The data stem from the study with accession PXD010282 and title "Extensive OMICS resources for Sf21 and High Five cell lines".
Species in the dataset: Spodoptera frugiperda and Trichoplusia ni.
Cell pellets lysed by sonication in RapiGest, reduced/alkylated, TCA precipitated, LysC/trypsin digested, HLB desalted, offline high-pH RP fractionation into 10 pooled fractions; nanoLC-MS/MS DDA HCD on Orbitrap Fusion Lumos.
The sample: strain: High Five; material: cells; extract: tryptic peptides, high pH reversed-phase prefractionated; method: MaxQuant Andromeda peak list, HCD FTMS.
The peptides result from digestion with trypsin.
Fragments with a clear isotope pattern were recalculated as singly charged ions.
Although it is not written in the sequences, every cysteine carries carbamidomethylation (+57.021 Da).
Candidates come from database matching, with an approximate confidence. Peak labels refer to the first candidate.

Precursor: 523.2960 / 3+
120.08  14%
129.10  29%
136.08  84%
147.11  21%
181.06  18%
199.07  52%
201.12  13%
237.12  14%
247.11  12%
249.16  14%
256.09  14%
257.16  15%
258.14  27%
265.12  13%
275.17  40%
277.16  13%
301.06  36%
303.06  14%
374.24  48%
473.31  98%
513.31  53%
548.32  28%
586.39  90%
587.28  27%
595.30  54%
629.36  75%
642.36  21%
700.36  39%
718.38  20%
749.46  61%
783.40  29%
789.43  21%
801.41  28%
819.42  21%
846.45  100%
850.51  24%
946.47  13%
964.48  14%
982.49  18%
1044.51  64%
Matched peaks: 147.11 y1; 275.17 y2; 374.24 y3; 473.31 y4; 586.39 y5; 749.46 y6; 850.51 y7; 718.38 b6; 819.42 b7; 982.49 b8; 129.10 y1-18; 257.16 y2-18; 258.14 y2-17; 587.28 b5-18; 700.36 b6-18; 801.41 b7-18; 964.48 b8-18; 265.12 a2; 201.12 internal-SL; 249.16 internal-YI-28; 277.16 internal-YI; 136.08 imm(Y)
Ranked matches:
#1 EYKPSLTYIVVQK	0.99
PTMs: none
Error: +0.3 ppm
Explained intensity: 54%
Bonds covered: 7 of 12
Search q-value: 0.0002
Source protein: Piwi-like protein Ago3 (LOC113491833, A0A7E5V964)
Residues: 799-811
Organism: Trichoplusia ni
Measured neutral mass: 1566.866 Da
Residues whose order the peaks leave open: E1-L6